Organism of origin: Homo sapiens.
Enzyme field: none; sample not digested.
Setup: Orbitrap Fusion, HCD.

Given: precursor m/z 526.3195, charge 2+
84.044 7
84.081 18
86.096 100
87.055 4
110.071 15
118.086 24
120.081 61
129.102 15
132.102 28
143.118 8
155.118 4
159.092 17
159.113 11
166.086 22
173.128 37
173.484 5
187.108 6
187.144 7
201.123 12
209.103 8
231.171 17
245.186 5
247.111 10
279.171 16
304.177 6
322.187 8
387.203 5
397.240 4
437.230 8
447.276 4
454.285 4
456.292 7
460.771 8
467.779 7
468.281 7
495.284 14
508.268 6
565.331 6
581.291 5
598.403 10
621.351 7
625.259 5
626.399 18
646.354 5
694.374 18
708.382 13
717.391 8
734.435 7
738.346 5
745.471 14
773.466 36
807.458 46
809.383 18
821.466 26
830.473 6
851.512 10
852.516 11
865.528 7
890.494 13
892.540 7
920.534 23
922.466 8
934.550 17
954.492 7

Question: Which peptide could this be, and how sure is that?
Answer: SVLRAVFFL
Reliability: near certain

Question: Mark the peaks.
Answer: 86.096 = imm. L/I | 120.081 = imm. F | 132.102 = y1 | 159.113 = a2 | 187.108 = b2 | 279.171 = y2 | 456.292 = b4 | 460.771 = b8(2+) | 598.403 = a6 | 626.399 = b6 | 745.471 = a7 | 773.466 = b7 | 865.528 = y7 | 892.540 = a8 | 920.534 = b8

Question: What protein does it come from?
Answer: Glutamate receptor 3 (GRIA3, P42263), residues 10 to 18.

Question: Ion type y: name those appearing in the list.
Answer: y1, y2 and y7.

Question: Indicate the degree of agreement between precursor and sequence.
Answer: The theoretical value, m/z 526.3186, yields a relative error of +1.8 ppm.

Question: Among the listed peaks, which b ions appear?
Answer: b2, b4, b6, b7 and b8.